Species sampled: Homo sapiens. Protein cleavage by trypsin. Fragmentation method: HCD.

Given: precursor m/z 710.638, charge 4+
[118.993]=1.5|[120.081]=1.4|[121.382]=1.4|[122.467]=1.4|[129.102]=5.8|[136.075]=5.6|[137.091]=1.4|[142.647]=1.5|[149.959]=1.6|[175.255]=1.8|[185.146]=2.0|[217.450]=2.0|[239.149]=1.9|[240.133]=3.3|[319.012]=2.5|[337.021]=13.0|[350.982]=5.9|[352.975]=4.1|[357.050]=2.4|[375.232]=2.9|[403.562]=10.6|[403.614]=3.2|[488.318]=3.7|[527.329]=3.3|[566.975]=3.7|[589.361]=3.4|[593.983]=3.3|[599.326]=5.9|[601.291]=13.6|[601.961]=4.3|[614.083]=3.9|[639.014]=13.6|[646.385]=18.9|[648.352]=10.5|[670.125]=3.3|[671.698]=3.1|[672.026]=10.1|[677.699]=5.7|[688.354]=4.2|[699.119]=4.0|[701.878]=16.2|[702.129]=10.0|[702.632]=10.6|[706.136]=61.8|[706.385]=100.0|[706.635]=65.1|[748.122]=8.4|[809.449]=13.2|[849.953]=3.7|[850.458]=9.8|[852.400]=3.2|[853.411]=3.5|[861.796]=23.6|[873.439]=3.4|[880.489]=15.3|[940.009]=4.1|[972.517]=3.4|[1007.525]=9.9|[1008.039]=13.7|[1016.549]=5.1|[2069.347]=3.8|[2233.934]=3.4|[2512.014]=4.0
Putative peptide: QKYWNKLQTLRQQPFAYGTLTVR
Assignment confidence: probable, 90%
Alternatives: -
Elemental formula: C131H203N37O34
Monoisotopic mass: 2838.5293 Da
Explained intensity: 58%
Source protein: 4'-phosphopantetheine phosphatase (PANK4, Q9NVE7)
Measured neutral mass: 2838.523 Da
Residues the ladder does not order: Q1-K2, Y3-L7, Q8-F15, T21-R23
Labelled peaks:
120.08: b2-H2O++
136.08: imm. Y
239.15: b2-H2O
240.13: b2-NH3
375.23: y3
488.32: y4
589.36: y5
646.39: y6
677.70: b16+++
706.14: precursor-H2O++++
706.39: precursor-NH3++++
706.64: precursor-NH3++++ iso1
809.45: y7
849.95: b13-NH3++
861.80: y21+++
880.49: y8
940.01: y16++
1007.53: b16-NH3++